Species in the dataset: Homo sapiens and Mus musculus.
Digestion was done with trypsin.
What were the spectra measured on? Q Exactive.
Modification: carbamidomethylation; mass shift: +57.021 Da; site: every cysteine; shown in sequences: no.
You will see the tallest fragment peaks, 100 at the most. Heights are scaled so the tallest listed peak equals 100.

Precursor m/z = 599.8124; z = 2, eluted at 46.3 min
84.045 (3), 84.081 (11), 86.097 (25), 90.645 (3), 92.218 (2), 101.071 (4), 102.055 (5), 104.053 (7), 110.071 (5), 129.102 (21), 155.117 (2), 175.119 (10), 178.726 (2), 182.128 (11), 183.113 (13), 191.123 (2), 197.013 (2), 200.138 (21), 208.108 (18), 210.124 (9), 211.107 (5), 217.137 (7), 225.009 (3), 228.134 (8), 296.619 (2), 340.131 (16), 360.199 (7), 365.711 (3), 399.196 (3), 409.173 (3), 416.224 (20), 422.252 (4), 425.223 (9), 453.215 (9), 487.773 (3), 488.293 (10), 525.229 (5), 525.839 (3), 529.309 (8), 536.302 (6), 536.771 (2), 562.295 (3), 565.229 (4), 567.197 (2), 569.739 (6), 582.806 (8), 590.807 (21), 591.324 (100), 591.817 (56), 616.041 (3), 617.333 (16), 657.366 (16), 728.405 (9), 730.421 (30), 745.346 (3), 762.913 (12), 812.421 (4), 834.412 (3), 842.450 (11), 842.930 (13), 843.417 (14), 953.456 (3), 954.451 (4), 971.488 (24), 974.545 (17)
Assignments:
* 175.119 = y_1
* 416.224 = y_4
* 529.309 = y_5
* 657.366 = y_7
* 728.405 = y_8
* 842.450 = y_9
* 971.488 = y_10
* 228.134 = b_2
* 399.196 = y_4-17
* 210.124 = b_2-18
* 211.107 = b_2-17
* 525.229 = b_5-17
* 101.071 = a_1
* 200.138 = a_2
* 590.807 = parent-18^2
* 84.045 = immonium E-18
* 86.097 = immonium L/I
* 102.055 = immonium E
Sequence: QVENAGAIGPSR
How sure: very high, 99%
Could also be: none close
Mods: none | Molecular formula: C49H83N17O18 | Intensity explained: 30% | Backbone bonds with an ion: 7 of 11 | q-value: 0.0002 | Protein match: Septin-9 (SEPTIN9, Q9UHD8) | Observed mass: 1197.610 Da | Stretches of unproven order: Q1-V2, G6-A7, G9-S11